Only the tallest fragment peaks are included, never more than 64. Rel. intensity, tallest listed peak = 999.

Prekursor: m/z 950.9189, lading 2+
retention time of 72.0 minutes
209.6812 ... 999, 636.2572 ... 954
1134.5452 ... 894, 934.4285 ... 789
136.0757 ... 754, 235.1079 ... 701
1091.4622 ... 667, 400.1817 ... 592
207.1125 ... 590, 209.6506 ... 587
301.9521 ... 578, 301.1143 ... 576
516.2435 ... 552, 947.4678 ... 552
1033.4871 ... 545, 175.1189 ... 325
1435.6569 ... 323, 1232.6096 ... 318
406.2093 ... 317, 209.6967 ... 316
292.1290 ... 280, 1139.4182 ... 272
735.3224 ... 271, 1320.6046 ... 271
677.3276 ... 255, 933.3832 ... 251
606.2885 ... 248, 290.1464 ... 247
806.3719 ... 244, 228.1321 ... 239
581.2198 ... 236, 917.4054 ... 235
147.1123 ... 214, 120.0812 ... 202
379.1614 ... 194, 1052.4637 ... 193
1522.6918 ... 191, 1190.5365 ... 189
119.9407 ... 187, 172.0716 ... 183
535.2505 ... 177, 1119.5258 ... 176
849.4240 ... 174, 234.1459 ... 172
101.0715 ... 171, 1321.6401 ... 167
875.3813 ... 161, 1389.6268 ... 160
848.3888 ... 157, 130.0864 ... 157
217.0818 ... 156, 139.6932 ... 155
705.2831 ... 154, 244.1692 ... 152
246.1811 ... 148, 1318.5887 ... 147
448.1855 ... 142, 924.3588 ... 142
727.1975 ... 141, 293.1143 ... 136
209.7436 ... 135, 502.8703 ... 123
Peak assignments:
147.11  y1 +K
246.18  y2 +V
406.21  y3 +C(cam)
535.25  y4 +E
606.29  y5 +A
677.33  y6 +A
806.37  y7 +E
934.43  y8 +Q
1033.49  y9 +V
1134.55  y10 +T
1435.66  y12 +N(deam)W
1522.69  y13 +S
235.11  b2 +YA
292.13  b3 +G
379.16  b4 +S
581.22  b6 +SN(deam)
130.09  y1-NH3
917.41  y8-NH3
448.19  b5-H2O
207.11  a2
400.18  int QEAA
101.07  immonium Q
136.08  immonium Y
Call: YAGSSN(deam)WTVQEAAEC(cam)VK
Probability: 99%
Mods: deamidation on N6 and carbamidomethylation on C15
Molecular formula: C81H121N21O30S
Precursor mass error: -4.0 ppm
Share of listed intensity explained: 42%
Cleavages seen: 15 of 16

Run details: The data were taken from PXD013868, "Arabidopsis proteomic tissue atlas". Origin (species): Arabidopsis thaliana. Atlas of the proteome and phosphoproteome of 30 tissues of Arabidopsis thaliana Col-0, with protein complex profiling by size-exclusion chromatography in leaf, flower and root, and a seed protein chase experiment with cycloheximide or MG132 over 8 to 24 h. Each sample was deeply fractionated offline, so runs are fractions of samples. Sample conditions: strain: Columbia-0; genotype: wild type. The protease used was trypsin. Spectra were recorded on Q Exactive HF using HCD fragmentation.